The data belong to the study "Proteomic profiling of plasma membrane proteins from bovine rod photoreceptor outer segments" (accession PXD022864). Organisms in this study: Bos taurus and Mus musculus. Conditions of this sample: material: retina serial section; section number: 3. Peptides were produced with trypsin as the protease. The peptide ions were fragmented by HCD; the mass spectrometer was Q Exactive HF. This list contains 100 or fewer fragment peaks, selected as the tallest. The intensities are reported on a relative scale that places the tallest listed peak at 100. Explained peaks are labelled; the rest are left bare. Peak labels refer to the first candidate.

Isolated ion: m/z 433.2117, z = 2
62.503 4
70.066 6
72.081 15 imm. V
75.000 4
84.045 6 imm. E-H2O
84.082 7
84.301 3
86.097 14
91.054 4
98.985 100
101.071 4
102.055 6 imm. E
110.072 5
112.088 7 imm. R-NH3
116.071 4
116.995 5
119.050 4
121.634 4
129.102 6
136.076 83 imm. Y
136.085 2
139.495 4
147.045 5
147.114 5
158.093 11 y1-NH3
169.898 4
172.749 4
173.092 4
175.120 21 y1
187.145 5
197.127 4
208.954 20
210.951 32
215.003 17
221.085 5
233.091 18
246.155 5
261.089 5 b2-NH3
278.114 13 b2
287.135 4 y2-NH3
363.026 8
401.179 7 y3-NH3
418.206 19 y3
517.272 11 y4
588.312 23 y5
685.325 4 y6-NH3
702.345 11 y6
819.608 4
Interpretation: YNAVNER (99%)
Chemical formula: C36H56N12O13 | Calculated monoisotopic mass: 864.4090 Da | Precursor error: -0.2 ppm | Intensity explained: 44% | Species: Mus musculus | Neutral mass: 864.409 Da